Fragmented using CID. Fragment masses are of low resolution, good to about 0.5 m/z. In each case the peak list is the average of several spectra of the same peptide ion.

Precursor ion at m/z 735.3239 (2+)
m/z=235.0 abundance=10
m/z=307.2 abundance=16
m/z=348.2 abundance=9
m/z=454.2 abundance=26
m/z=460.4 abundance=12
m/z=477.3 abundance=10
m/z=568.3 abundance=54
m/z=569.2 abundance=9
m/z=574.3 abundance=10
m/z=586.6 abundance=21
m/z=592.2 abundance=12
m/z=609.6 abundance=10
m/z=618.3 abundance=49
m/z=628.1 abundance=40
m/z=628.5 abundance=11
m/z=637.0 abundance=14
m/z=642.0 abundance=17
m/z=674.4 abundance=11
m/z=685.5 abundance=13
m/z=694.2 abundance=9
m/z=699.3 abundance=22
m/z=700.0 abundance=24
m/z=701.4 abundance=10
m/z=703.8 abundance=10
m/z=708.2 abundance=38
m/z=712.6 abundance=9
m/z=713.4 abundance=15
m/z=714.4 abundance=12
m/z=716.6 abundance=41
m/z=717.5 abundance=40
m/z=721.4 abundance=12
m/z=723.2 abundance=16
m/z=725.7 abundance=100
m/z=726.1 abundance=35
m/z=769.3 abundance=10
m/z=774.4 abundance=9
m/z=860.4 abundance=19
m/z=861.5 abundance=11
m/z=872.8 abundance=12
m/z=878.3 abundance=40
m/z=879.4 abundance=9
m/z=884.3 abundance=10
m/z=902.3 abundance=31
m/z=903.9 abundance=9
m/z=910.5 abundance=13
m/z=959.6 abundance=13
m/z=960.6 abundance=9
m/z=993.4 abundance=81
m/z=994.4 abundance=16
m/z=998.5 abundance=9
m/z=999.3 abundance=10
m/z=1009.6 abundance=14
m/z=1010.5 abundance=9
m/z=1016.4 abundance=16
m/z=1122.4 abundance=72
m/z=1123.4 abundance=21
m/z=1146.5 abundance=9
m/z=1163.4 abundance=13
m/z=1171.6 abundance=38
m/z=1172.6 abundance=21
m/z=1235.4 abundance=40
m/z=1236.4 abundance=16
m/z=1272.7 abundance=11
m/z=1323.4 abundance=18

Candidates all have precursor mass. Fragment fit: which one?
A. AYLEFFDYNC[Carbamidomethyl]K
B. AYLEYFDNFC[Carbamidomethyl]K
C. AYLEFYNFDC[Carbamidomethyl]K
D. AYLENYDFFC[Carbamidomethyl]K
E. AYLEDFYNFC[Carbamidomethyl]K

AYLEDFYNFC[Carbamidomethyl]K (E).

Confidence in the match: very high
Annotation: [(307.2, "y2"), (454.2, "y3"), (568.3, "y4"), (878.3, "y6"), (993.4, "y7"), (1122.4, "y8"), (1235.4, "y9"), (618.3, "y9++"), (700.0, "y10++"), (235.0, "b2"), (348.2, "b3"), (477.3, "b4"), (592.2, "b5"), (902.3, "b7"), (1016.4, "b8"), (1163.4, "b9"), (1323.4, "b10"), (574.3, "b5-H2O"), (884.3, "b7-H2O"), (999.3, "b8-NH3"), (1146.5, "b9-NH3"), (726.1, "prec-H2O++"), (569.2, "y4 M+1"), (879.4, "y6 M+1"), (994.4, "y7 M+1"), (1123.4, "y8 M+1"), (1236.4, "y9 M+1")]